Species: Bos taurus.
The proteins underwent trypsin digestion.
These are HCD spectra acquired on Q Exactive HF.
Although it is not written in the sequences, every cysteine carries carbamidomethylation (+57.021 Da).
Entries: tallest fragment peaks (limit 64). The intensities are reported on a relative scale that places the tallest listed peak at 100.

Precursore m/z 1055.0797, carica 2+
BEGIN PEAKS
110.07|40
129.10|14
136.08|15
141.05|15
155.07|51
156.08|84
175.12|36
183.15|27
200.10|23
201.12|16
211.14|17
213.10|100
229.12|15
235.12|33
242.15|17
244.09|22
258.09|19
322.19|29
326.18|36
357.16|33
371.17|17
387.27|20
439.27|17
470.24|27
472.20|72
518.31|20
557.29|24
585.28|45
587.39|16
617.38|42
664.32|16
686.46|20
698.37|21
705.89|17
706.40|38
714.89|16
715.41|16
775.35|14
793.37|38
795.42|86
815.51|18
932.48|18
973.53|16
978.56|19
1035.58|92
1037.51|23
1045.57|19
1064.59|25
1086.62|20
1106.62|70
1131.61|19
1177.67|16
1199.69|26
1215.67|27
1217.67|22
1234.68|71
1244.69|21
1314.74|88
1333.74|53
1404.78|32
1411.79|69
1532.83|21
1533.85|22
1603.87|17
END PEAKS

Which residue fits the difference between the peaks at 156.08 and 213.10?
The step is 57.02; glycine (G) has residue mass 57.02 and matches it.

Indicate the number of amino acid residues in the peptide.
19 residues long.

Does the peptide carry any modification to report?
No, none.

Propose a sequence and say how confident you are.
DLQDLLPHLGLVPCVLIGH (confidence 0.99)

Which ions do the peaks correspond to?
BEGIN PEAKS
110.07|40 H immonium
129.10|14 none
136.08|15 none
141.05|15 none
155.07|51 none
156.08|84 y1
175.12|36 none
183.15|27 internal LP-CO
200.10|23 none
201.12|16 a2
211.14|17 internal LP
213.10|100 y2
229.12|15 b2
235.12|33 internal PH
242.15|17 internal LQ
244.09|22 internal QD
258.09|19 internal PC
322.19|29 none
326.18|36 y3
357.16|33 none
371.17|17 none
387.27|20 none
439.27|17 y4
470.24|27 internal LVPC
472.20|72 b4
518.31|20 internal PHLGL
557.29|24 a5
585.28|45 b5
587.39|16 none
617.38|42 internal PHLGLV
664.32|16 none
686.46|20 none
698.37|21 b6
705.89|17 none
706.40|38 b13 2+
714.89|16 none
715.41|16 none
775.35|14 none
793.37|38 none
795.42|86 b7
815.51|18 none
932.48|18 b8
973.53|16 none
978.56|19 none
1035.58|92 none
1037.51|23 none
1045.57|19 b9
1064.59|25 y10
1086.62|20 none
1106.62|70 none
1131.61|19 none
1177.67|16 y11
1199.69|26 none
1215.67|27 b11
1217.67|22 none
1234.68|71 none
1244.69|21 none
1314.74|88 b12
1333.74|53 none
1404.78|32 none
1411.79|69 b13
1532.83|21 none
1533.85|22 none
1603.87|17 none
END PEAKS

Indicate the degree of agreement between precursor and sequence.
That is an error of -0.2 ppm, since the calculated m/z is 1055.0799.

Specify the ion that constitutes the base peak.
The ion y2 accounts for m/z 213.10: the last 2 residues (GH), charge 1+.